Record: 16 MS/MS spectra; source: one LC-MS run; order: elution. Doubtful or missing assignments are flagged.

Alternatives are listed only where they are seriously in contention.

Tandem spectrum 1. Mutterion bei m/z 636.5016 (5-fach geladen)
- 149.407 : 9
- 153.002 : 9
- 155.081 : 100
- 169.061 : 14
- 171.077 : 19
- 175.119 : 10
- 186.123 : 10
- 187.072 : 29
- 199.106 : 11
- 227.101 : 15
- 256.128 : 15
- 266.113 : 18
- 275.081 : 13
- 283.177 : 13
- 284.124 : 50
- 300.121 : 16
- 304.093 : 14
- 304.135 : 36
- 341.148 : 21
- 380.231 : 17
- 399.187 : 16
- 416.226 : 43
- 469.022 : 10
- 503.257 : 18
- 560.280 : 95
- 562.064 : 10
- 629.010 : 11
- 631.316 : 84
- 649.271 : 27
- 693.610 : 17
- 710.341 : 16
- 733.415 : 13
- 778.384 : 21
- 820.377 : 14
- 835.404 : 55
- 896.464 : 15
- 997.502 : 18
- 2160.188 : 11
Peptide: GPEGPP[Oxidation]GKP[Oxidation]GEDGEPGRNGKP[Oxidation]GEVGFAGSP[Oxidation]GAR [10%]; GPEGPPGKP[Oxidation]GEDGEP[Oxidation]GRNGKP[Oxidation]GEVGFAGSP[Oxidation]GAR [10%]; GPEGPP[Oxidation]GKPGEDGEP[Oxidation]GRNGKP[Oxidation]GEVGFAGSP[Oxidation]GAR [10%]; GPEGPP[Oxidation]GKP[Oxidation]GEDGEP[Oxidation]GRNGKPGEVGFAGSP[Oxidation]GAR [10%]; something unlisted [60%]
The peaks do not settle the modification site.
Ions assigned (first sequence): b2 (155.081), internal-EG-18 (169.061), internal-P[Oxidation]G (171.077), y1 (175.119), internal-GK (186.123), internal-EG (187.072), internal-PE-28 (199.106), internal-PE (227.101), a3 (256.128), b3-18 (266.113), b3 (284.124), internal-P[Oxidation]GE (300.121), b4 (341.148), internal-P[Oxidation]GEV (399.187), y4 (416.226), y5 (503.257), y6 (560.280), y7 (631.316), y8 (778.384), y9 (835.404)

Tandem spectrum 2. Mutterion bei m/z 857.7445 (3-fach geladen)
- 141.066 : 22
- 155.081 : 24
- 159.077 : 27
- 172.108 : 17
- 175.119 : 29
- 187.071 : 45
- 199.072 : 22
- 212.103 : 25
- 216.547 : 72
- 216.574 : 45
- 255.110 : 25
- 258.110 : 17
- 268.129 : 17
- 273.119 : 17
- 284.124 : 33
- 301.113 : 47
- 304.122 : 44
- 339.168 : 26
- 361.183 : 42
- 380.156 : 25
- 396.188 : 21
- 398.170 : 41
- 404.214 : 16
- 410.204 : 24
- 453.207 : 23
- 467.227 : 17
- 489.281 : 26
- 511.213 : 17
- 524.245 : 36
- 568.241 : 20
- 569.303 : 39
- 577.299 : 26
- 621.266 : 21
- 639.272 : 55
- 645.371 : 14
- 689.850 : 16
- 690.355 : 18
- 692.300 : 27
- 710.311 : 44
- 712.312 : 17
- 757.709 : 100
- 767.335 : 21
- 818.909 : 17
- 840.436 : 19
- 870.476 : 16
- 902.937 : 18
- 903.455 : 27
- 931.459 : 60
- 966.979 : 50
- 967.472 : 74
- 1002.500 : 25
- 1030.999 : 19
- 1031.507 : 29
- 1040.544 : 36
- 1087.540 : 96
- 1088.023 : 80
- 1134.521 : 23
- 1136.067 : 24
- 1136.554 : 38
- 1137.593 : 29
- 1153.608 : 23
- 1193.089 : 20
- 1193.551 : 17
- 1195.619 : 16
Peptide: GEGGPP[Oxidation]GAAGPAGGSGP[Oxidation]AGPP[Oxidation]GPQGVKGER [55%]; GEGGPP[Oxidation]GAAGPAGGSGPAGP[Oxidation]P[Oxidation]GPQGVKGER [15%]; something unlisted [30%]
The peaks do not settle the modification site.
Ions assigned (first sequence): internal-GP (155.081), a2 (159.077), y1 (175.119), b2 (187.071), internal-GGP (212.103), internal-SGP[Oxidation] (258.110), internal-GPP[Oxidation] (268.129), a4 (273.119), b4 (301.113), internal-PP[Oxidation]GA (339.168), y3 (361.183), b5-18 (380.156), internal-P[Oxidation]GPQ (396.188), b5 (398.170), internal-PP[Oxidation]GAA (410.204), internal-P[Oxidation]GPQG (453.207), internal-PP[Oxidation]GAAG (467.227), y4 (489.281), b6 (511.213), b7 (568.241), y11^2 (569.303), b8-18 (621.266), b8 (639.272), y6 (645.371), y14^2 (689.850), y14^2 isotope (690.355), b9-18 (692.300), b9 (710.311), b10 (767.335), y18^2 (818.909), y8 (870.476), y20^2 (902.937), y21^2 (931.459), y22^2 (966.979), y22^2 isotope (967.472), y23^2 (1002.500), y24^2 (1030.999), y24^2 isotope (1031.507), y10 (1040.544), y25^2 (1087.540), b28^2 (1134.521), y26^2 (1136.067), y11 (1137.593), y28^2 (1193.089)

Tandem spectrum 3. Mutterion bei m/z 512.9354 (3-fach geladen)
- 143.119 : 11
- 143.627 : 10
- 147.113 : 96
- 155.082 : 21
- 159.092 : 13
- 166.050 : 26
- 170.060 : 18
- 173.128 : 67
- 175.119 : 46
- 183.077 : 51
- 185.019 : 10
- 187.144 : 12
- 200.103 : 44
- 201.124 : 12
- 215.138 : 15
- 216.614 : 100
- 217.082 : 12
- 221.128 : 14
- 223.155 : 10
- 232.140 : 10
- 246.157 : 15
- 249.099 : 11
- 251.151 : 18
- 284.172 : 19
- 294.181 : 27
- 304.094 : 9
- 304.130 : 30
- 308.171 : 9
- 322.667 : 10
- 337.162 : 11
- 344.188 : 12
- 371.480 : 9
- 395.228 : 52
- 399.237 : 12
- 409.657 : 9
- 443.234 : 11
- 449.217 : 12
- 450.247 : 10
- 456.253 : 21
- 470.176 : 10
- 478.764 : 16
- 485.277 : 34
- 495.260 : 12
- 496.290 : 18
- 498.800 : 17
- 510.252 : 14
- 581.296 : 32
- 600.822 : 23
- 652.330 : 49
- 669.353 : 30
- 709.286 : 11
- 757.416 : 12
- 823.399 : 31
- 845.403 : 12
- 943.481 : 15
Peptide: AQHLH[Carbamidomethyl]QLAADTFK [90%]
Mods: carbamidomethylation on H5 | Elemental formula: C68H105N21O20 | Mass error: -0.1 ppm | Residues the ladder does not order: A1-Q2, Q6-L7
Ions assigned: y1 (147.113), b2-17 (183.077), b2 (200.103), y2 (294.181), b5^2 (322.667), b3 (337.162), y3 (395.228), b7^2 (443.234), b4 (450.247), y4 (510.252), y5 (581.296), y10^2 (600.822), y6 (652.330), y11^2 (669.353)

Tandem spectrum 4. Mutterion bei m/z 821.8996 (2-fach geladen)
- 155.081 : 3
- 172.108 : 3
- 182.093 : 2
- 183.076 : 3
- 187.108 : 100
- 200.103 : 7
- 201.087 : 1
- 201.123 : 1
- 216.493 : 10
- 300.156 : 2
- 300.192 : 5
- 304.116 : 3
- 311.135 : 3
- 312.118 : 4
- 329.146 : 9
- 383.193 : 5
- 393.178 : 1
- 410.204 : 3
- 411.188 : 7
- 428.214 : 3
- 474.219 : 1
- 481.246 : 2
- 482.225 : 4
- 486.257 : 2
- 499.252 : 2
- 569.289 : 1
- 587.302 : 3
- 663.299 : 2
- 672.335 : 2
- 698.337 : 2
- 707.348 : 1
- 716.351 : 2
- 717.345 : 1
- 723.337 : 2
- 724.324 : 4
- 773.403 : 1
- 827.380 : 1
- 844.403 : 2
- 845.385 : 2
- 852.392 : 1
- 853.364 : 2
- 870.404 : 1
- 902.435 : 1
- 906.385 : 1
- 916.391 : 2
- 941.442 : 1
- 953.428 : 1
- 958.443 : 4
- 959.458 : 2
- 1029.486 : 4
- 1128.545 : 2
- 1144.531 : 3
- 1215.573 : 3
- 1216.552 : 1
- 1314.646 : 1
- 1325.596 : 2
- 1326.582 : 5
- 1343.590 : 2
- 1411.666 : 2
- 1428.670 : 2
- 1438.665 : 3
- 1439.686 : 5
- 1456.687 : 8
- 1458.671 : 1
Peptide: QAEVANQETKEDLPA [99%]
Mods: none | Elemental formula: C68H111N19O28 | Mass error: +0.0 ppm | Residues the ladder does not order: Q1-A2, N6-Q7, T9-D12, P14-A15
Ions assigned: a2 (172.108), b2-18 (182.093), b2-17 (183.076), y2 (187.108), b2 (200.103), internal-AE (201.087), internal-AEV (300.156), y3 (300.192), b3-18 (311.135), b3-17 (312.118), b3 (329.146), b4-18 (410.204), b4-17 (411.188), b4 (428.214), internal-TKED (474.219), b5-18 (481.246), b5-17 (482.225), internal-KEDL (486.257), b5 (499.252), b12-18^2 (663.299), b7-18 (723.337), b7-17 (724.324), y7 (773.403), b8-18 (852.392), b8-17 (853.364), b8 (870.404), y8 (902.435), b9-18 (953.428), y10 (1144.531), y11 (1215.573), y12 (1314.646), b12-18 (1325.596), b12-17 (1326.582), b12 (1343.590), b13-18 (1438.665), b13-17 (1439.686), b13 (1456.687)

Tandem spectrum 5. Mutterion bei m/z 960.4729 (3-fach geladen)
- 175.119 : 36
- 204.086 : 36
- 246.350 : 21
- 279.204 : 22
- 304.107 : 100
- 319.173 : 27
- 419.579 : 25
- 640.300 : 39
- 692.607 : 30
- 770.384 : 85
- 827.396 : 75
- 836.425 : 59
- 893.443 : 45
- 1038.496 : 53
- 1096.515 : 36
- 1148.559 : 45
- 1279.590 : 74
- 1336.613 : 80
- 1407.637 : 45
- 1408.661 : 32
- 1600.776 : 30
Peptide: GPKGENGPVGPTGPVGAAGPSGPNGP[Oxidation]P[Oxidation]GPAGSR [20%]; GPKGENGPVGPTGPVGAAGPSGPNGPP[Oxidation]GP[Oxidation]AGSR [20%]; something unlisted [60%]
The peaks do not settle the modification site.
Ions assigned (first sequence): y1 (175.119), y3 (319.173), b7 (640.300), y8 (770.384), y9 (827.396), b9 (836.425), b10 (893.443), y11 (1038.496), b13 (1148.559), y14 (1279.590), y15 (1336.613), y16 (1407.637)

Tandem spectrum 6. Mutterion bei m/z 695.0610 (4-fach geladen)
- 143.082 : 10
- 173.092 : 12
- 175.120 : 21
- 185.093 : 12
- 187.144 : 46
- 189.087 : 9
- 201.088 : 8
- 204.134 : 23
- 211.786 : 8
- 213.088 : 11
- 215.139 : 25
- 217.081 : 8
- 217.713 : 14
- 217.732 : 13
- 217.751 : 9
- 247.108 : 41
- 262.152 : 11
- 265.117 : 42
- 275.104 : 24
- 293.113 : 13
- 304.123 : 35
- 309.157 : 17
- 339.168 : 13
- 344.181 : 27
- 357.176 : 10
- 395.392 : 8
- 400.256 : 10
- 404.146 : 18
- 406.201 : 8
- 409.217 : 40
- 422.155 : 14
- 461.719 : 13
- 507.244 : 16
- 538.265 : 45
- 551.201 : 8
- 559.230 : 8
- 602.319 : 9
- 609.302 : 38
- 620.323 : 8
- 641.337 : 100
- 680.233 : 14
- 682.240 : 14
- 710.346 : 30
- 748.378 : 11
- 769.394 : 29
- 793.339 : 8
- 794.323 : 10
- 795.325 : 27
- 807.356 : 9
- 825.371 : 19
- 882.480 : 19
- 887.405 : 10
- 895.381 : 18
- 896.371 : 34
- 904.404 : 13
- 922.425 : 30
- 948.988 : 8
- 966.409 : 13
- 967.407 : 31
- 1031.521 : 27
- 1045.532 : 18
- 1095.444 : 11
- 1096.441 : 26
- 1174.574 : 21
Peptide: PNPC[Carbamidomethyl]PVGKTDDGC[Carbamidomethyl]LENTPDTAEFSR [90%]
Mods: carbamidomethylation on C4 and carbamidomethylation on C13 | Elemental formula: C114H177N33O44S2 | Mass error: +2.9 ppm | Residues the ladder does not order: P1-P3, C4-T17
Ions assigned: y1 (175.120), y2 (262.152), b3 (309.157), internal-LEN-18 (339.168), internal-LEN (357.176), y3 (409.217), y8^2 (461.719), y4 (538.265), y5 (609.302), y6 (710.346), y7-18 (807.356), y7 (825.371), y8-18 (904.404), y8 (922.425)

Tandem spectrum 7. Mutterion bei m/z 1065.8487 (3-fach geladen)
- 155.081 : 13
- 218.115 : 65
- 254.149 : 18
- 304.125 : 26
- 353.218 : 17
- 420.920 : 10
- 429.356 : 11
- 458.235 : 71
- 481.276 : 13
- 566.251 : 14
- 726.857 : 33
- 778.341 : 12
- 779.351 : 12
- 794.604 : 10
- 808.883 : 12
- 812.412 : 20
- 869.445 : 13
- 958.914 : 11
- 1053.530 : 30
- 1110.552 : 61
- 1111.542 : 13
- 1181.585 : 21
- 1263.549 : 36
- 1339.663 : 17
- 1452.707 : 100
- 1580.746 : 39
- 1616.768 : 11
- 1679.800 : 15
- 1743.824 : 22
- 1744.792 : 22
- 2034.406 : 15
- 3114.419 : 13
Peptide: GPSGPP[Oxidation]GPDGNKGEPGVVGAP[Oxidation]GTAGPSGPSGLPGER [35%]; something unlisted [65%]
Ions assigned: b2 (155.081), internal-PGV (254.149), internal-PGVV (353.218), y4 (458.235), internal-PGVVGA (481.276), b7 (566.251), y16^2 (726.857), b9 (778.341), y8 (812.412), y9 (869.445), y11 (1053.530), y12 (1110.552), y13 (1181.585), b14 (1263.549), y15 (1339.663), y16 (1452.707), y18 (1580.746), b20 (1743.824)

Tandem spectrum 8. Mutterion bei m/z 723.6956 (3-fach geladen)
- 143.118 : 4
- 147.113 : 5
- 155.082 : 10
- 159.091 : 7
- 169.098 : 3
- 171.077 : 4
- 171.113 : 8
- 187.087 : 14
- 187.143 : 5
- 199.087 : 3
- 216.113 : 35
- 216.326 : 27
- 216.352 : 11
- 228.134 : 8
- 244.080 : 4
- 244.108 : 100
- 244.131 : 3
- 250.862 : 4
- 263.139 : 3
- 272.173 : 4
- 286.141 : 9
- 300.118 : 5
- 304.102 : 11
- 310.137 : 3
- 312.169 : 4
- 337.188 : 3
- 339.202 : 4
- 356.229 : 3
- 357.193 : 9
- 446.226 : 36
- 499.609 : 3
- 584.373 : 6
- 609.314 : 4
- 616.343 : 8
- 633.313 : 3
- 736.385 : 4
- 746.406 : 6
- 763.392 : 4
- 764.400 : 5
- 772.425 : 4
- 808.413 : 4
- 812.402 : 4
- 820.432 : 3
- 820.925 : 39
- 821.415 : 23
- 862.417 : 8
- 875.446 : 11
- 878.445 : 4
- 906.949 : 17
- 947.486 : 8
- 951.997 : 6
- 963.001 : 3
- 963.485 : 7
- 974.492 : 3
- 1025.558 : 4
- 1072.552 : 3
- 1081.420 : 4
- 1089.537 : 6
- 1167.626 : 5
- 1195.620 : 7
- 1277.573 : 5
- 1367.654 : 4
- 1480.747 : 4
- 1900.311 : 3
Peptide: GWIGDP[Oxidation]GPQGRP[Oxidation]GVFGLP[Oxidation]GEK [35%]; something unlisted [65%]
Ions assigned: internal-IG-28 (143.118), y1 (147.113), internal-GP (155.082), imm(W) (159.091), internal-P[Oxidation]G (171.077), internal-IG (171.113), a2 (216.113), b2 (244.108), internal-IGD (286.141), internal-P[Oxidation]GE (300.118), b3 (357.193), y4 (446.226), internal-P[Oxidation]GPQGR (609.314), y7 (763.392), y15^2 (764.400), y16-17^2 (812.402), y16^2 (820.925), y17^2 (878.445), y18^2 (906.949), y19^2 (963.485)

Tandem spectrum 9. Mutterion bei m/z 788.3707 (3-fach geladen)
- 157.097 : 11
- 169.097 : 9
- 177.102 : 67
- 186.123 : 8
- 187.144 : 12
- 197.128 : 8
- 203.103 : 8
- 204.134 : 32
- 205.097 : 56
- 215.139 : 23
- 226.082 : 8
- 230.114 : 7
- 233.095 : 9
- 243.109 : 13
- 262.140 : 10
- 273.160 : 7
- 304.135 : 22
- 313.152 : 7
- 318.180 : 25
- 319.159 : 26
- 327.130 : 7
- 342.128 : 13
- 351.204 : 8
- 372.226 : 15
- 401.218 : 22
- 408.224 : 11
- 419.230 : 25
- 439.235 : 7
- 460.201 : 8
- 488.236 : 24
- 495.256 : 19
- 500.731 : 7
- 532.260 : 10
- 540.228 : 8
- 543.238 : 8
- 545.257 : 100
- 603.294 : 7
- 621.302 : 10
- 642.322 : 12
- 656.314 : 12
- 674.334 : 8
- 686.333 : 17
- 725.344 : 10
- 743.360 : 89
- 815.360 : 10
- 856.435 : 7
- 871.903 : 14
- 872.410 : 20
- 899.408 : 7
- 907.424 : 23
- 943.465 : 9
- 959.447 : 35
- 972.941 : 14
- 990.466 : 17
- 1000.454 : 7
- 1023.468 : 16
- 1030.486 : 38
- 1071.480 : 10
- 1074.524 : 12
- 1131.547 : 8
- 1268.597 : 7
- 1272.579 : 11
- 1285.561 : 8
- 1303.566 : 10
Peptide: GFITMALNSC[Carbamidomethyl]HTSSLPTPEDK[Carbamidomethyl] [70%]; something unlisted [30%]
Ions assigned: a2 (177.102), y1-18 (186.123), internal-IT-28 (187.144), internal-IT-18 (197.128), y1 (204.134), b2 (205.097), internal-IT (215.139), internal-TM (233.095), b3 (318.180), y2 (319.159), internal-PED (342.128), b4-18 (401.218), b4 (419.230), b5-18 (532.260), internal-PTPED (540.228), y4 (545.257), b6-18 (603.294), b6 (621.302), y6-18 (725.344), y6 (743.360), y14^2 (815.360), y7 (856.435), y15^2 (871.903), y15^2 isotope (872.410), y16^2 (907.424), y8 (943.465), y17^2 (972.941), y18^2 (1023.468), y9 (1030.486), b20-18^2 (1071.480), y10 (1131.547), y11 (1268.597)

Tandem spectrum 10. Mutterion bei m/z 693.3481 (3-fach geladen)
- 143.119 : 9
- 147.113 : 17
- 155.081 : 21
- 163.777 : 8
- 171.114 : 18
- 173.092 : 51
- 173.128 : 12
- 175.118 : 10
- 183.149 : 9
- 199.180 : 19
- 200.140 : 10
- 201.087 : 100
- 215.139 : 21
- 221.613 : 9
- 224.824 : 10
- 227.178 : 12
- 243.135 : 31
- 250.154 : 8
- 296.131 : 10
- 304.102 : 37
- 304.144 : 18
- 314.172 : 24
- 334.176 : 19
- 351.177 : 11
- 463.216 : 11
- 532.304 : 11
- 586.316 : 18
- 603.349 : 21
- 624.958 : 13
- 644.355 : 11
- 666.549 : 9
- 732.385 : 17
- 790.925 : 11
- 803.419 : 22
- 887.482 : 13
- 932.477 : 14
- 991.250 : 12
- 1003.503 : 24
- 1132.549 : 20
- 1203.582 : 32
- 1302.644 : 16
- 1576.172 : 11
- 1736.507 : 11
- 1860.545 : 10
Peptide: AELEYGLVAEAEAEAAEK[Carbamidomethyl]K [60%]; AELEYGLVAEAEAEAAE[Carbamidomethyl]KK [15%]; something unlisted [25%]
The peaks do not settle the modification site.
Ions assigned (first sequence): internal-GL-28 (143.119), y1 (147.113), internal-GL (171.114), a2 (173.092), b2 (201.087), internal-EL-28 (215.139), internal-EL (243.135), b3 (314.172), internal-YGL (334.176), internal-LEYG (463.216), y4 (532.304), y5-17 (586.316), y5 (603.349), y6 (732.385), y7 (803.419), y8 (932.477), y9 (1003.503), y10 (1132.549), y11 (1203.582), y12 (1302.644)

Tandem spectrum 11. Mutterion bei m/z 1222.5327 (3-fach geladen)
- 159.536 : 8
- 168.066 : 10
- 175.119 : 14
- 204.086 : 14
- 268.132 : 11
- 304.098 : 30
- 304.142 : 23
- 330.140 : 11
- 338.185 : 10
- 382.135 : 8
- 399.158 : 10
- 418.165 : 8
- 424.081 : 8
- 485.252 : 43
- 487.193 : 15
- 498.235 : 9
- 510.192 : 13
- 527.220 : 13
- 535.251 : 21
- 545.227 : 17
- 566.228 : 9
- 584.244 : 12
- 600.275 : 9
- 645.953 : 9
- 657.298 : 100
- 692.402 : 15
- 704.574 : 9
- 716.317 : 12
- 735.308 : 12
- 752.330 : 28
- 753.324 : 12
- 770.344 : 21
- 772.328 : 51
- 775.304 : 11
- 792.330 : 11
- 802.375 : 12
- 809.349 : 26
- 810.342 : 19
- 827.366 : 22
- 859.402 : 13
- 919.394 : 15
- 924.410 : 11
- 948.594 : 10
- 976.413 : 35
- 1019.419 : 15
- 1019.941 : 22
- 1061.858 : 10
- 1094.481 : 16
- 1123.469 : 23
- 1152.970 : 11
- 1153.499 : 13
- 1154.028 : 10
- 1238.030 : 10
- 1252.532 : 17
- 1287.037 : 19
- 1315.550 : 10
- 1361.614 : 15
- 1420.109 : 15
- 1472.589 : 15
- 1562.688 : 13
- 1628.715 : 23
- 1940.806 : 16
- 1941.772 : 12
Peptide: GSQGSQGPAGPP[Oxidation]GPP[Oxidation]GPP[Oxidation]GPP[Oxidation]GPSGGGYEFGFDGDFYR [65%]; something unlisted [35%]
Ions assigned: y1 (175.119), b4 (330.140), y2 (338.185), b5-18 (399.158), y3 (485.252), b6-18 (527.220), internal-PP[Oxidation]GPP[Oxidation]G (535.251), b6 (545.227), b7-18 (584.244), y4 (600.275), y5 (657.298), b9-18 (752.330), b9-17 (753.324), b9 (770.344), y6 (772.328), b10-18 (809.349), b10-17 (810.342), b10 (827.366), y7 (919.394), b11 (924.410), y8 (976.413), y19^2 (1019.419), b13 (1094.481), y9 (1123.469), y24^2 (1238.030), y10 (1252.532), b16 (1361.614), y28^2 (1420.109), y12 (1472.589), b19 (1628.715), y18 (1940.806)

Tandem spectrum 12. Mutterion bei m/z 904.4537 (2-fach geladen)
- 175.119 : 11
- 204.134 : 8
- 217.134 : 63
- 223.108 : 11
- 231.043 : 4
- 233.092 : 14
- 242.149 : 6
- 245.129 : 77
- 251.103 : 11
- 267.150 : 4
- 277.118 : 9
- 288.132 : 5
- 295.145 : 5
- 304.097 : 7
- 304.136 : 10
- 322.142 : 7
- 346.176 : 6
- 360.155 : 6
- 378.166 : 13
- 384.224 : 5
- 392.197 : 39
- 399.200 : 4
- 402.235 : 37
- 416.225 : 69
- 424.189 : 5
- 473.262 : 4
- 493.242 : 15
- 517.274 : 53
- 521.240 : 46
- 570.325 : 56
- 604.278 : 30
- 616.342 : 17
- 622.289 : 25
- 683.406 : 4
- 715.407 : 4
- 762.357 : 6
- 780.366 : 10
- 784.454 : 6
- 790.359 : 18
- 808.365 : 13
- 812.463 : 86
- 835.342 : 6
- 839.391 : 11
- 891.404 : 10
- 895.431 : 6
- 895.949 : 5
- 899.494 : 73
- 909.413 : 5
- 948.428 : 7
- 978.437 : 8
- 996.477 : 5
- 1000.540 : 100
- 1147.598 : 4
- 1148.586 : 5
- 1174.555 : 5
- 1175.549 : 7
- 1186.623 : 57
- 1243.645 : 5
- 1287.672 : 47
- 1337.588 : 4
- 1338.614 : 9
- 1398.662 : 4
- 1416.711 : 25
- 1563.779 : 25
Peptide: PFFETWTSPVVTPGSR [99%]
Mods: none | Elemental formula: C85H122N20O24 | Mass error: -0.7 ppm | Residues the ladder does not order: P1-F2, P13-S15
Ions assigned: y1 (175.119), a2 (217.134), b2 (245.129), internal-FF-28 (267.150), internal-FE (277.118), internal-TW (288.132), internal-FF (295.145), internal-FET-18 (360.155), internal-FET (378.166), b3 (392.197), y4-17 (399.200), y4 (416.225), internal-FFE (424.189), a4 (493.242), y5 (517.274), b4 (521.240), b5-18 (604.278), y6 (616.342), b5 (622.289), y7 (715.407), b6-18 (790.359), b6 (808.365), y8 (812.463), b7-18 (891.404), precursor-17^2 (895.949), y9 (899.494), b7 (909.413), b8-18 (978.437), y10 (1000.540), b10-18 (1174.555), b10-18 isotope (1175.549), y11 (1186.623), y12 (1287.672), y13 (1416.711), y14 (1563.779)

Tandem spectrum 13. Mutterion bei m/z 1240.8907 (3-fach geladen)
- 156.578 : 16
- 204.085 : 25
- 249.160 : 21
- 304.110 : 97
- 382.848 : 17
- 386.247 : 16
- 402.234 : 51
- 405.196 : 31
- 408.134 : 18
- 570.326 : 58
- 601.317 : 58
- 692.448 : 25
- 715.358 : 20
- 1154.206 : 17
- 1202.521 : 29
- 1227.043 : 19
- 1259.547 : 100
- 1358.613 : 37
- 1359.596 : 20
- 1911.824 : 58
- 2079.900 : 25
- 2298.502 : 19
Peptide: LYTDDEDDIYKANNIAYEDVVGGEDWNPVEEK picked at isotope +2 [60%]; something unlisted [40%]
Ions assigned: a2 (249.160), y3 (405.196), y5 (601.317), y6 (715.358), y10 (1202.521), y11 (1259.547), y12 (1358.613)

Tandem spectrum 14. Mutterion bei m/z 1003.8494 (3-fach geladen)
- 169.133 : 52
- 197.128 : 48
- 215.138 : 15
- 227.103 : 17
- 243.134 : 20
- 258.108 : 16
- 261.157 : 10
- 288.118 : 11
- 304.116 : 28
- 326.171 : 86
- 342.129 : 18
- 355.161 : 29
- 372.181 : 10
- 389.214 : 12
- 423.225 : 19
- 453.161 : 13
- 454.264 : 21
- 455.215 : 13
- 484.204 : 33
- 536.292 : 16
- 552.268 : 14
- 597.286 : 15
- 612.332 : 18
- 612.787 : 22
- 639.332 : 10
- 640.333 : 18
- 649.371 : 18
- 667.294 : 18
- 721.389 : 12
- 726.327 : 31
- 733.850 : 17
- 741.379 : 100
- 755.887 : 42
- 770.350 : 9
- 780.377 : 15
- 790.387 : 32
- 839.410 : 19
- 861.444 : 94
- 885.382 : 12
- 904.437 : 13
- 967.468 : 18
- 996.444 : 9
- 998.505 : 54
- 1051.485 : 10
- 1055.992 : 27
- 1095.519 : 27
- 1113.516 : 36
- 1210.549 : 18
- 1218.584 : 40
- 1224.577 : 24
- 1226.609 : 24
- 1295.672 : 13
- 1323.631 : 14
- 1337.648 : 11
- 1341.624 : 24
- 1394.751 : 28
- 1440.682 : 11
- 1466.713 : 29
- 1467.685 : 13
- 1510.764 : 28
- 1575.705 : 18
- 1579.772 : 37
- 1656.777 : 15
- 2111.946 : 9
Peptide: no reliable match

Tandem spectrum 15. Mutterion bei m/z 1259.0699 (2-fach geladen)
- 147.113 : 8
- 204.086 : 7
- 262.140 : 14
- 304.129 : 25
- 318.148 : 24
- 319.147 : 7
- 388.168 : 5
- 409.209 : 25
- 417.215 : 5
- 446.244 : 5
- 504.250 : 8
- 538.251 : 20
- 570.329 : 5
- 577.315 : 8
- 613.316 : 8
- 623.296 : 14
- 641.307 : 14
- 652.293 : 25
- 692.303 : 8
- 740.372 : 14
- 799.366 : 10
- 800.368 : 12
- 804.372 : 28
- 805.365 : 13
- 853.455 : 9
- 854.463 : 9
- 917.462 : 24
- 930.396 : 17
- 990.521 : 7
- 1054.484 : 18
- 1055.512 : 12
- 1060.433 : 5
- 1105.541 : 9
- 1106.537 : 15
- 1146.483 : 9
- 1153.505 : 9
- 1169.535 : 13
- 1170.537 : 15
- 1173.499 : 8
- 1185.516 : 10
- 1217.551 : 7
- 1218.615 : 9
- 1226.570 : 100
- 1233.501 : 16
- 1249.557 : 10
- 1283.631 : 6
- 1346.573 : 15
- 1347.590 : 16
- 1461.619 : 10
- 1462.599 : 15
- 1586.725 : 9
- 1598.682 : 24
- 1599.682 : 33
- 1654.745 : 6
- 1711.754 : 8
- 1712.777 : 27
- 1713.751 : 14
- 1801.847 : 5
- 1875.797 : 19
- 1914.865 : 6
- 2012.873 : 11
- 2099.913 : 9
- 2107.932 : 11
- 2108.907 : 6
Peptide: AVM[Oxidation]VSHYIHDLSSEMFNEFDK picked at isotope +2 [99%]
Mods: oxidation on M3 | Elemental formula: C111H163N27O36S2 | Residues the ladder does not order: A1-M3, S13-E14
Ions assigned: y1 (147.113), y2 (262.140), b3 (318.148), y3 (409.209), b4 (417.215), b5 (504.250), y4 (538.251), a6 (613.316), b6-18 (623.296), b6 (641.307), y5 (652.293), b7-64 (740.372), y6 (799.366), y6 isotope (800.368), b7 (804.372), b8-64 (853.455), b8-64 isotope (854.463), b8 (917.462), y7 (930.396), b9-64 (990.521), b10-64 (1105.541), b10-64 isotope (1106.537), y9 (1146.483), b10 (1169.535), b10 isotope (1170.537), y10 (1233.501), precursor-17^2 (1249.557), y12 (1461.619), y13 (1598.682), y13 isotope (1599.682), y14 (1711.754)

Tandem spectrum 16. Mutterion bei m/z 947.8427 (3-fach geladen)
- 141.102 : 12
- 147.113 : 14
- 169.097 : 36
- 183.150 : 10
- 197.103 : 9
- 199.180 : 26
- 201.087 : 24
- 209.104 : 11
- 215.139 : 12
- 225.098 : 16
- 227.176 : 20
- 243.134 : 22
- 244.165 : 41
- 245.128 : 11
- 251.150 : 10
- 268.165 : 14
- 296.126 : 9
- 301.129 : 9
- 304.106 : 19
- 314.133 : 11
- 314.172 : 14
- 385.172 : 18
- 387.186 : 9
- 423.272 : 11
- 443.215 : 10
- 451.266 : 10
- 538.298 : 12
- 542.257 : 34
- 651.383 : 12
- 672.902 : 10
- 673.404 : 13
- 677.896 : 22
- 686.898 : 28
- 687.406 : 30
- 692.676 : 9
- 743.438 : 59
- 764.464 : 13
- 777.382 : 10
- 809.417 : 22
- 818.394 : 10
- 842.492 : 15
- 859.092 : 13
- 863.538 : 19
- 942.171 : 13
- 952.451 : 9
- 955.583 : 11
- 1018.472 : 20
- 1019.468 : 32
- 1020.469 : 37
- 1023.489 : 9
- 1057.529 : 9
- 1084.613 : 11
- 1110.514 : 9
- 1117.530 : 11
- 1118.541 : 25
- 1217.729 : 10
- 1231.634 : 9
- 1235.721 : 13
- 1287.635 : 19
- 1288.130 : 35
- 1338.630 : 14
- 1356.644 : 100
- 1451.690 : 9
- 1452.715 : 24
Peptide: LLSHSLLVTLASHLPSDFTPAVHASLD [90%]
Mods: none | Elemental formula: C129H205N33O39 | Mass error: -0.3 ppm | Residues the ladder does not order: S3-H4, T9-S12, P15-D17, F18-T19, P20-V22, H23-D27
Ions assigned: a2 (199.180), b2 (227.176), internal-PAV (268.165), y4-18 (387.186), b8-18^2 (423.272), b4 (451.266), b5 (538.298), y5 (542.257), b6 (651.383), b13-18^2 (677.896), b13^2 (686.898), b13^2 isotope (687.406), b14^2 (743.438), b7 (764.464), y8 (809.417), b8 (863.538), precursor-17^3 (942.171), y10 (1057.529), b12-18 (1217.729), b12 (1235.721), y13-18 (1338.630), y13 (1356.644)

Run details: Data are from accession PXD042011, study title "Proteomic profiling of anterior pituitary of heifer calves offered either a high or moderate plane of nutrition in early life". Taxonomy: Bos taurus. Sample conditions: material: anterior pituitary; time: 21 weeks of age. Enzymatic digestion was performed using trypsin. Instrument used: Q Exactive HF. Fragmentation used: HCD.